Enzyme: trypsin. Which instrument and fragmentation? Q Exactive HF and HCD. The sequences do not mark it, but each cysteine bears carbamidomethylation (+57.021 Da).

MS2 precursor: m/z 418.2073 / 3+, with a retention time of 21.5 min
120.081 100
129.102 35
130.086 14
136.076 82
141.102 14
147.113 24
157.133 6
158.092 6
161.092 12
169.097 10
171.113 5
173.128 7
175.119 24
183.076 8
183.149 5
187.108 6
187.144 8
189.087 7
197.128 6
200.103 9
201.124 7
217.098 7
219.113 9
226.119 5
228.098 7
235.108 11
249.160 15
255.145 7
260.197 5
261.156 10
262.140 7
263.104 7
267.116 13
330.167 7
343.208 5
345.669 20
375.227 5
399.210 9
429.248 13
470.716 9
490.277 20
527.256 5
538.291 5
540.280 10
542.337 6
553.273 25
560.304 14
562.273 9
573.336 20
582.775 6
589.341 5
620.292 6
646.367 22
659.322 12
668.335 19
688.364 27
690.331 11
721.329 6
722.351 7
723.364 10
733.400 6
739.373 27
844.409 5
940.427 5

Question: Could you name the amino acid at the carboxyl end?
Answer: R = arginine.

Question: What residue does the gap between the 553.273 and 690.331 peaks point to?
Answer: The residue mass of histidine (H) is 137.059, which matches the gap of 137.058.

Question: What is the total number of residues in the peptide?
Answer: Residue count: 11.

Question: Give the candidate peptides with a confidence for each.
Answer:
1. AQISYHGSFSR, probability 99%

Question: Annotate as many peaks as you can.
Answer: {"imm. F": 120.081, "imm. Y": 136.076, "y1-NH3": 158.092, "y1": 175.119, "b2-NH3": 183.076, "b2": 200.103, "y6++": 345.669, "y8++": 470.716, "y9++": 527.256, "y5": 553.273, "y10-NH3++": 582.775, "y6": 690.331, "y8": 940.427}

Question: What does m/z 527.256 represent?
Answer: Peak at m/z 527.256, assigned y9++: the last 9 residues (ISYHGSFSR), charge 2+.

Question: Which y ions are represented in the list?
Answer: y1, y5, y6, y8 and y9.

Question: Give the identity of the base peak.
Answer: m/z 120.081 represents imm. F, namely the immonium ion of phenylalanine.